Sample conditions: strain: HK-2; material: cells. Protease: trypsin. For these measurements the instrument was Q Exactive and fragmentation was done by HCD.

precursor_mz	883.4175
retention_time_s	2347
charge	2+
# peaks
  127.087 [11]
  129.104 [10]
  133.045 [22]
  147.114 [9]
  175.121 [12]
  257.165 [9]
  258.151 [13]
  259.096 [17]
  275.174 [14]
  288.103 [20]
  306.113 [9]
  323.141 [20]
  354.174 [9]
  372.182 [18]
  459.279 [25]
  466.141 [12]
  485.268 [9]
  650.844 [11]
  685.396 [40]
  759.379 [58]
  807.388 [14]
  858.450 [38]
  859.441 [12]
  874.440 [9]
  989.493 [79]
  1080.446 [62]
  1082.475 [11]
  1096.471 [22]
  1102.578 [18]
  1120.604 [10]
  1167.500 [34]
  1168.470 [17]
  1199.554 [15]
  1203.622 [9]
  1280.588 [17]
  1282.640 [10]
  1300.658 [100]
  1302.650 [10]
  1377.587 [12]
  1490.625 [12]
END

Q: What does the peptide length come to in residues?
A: 16 amino acid residues.

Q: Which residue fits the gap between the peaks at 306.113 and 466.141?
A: The separation is 160.028, consistent with cysteine (C) with carbamidomethylation at residue mass 160.031.

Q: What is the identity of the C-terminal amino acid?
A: Residue: arginine (R).

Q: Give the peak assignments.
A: 175.121 [y1 +R] | 759.379 [y7] | 858.450 [y8 +V] | 989.493 [y9 +M] | 1102.578 [y10 +I] | 1203.622 [y11 +T] | 650.844 [y12 2+ +P] | 306.113 [b3 +SSM] | 466.141 [b4 +C(cam)] | 257.165 [y2-NH3] | 288.103 [b3-H2O] | 133.045 [C(cam) immonium]

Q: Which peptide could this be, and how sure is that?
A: {"SSMC(cam)PTIMVGQDGQVR": 0.99}